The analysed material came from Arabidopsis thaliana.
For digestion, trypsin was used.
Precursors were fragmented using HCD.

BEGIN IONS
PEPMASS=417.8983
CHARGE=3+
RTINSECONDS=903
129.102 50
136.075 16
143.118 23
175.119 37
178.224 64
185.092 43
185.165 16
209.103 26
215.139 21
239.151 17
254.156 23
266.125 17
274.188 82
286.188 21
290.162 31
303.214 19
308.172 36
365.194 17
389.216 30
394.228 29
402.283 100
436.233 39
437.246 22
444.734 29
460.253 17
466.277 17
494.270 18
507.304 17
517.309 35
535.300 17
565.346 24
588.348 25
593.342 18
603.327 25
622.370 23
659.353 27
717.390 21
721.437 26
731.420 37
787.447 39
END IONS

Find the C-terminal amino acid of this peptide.
Residue: lysine (K).

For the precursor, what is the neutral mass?
That works out to 1250.673 Da: (m/z − 1.00728) × 3.

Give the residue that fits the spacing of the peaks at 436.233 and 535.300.
The step is 99.067; valine (V) has residue mass 99.068 and matches it.

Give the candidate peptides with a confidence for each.
GLHAGVEADVRK - near certain, 99%

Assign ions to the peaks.
303.21: y2, 402.28: y3, 517.31: y4, 588.35: y5, 717.39: y6, 437.25: y8²⁺, 308.17: b3, 436.23: b5, 535.30: b6, 129.10: y1-H2O, 286.19: y2-NH3, 290.16: b3-H2O, 143.12: a2, 507.30: a6, 266.13: HAG internal, 365.19: HAGV internal

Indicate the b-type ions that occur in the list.
b3, b5 and b6.

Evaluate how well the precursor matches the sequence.
Error in ppm: -0.1 (calculated m/z 417.8983).

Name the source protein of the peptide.
Splicing factor Cactin (CTN, F4I2J8), residues 372 to 383 (other genes whose proteins hold it: 2).

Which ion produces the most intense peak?
mz=402.283; ion=y3; description=the last 3 residues (VRK), charge 1+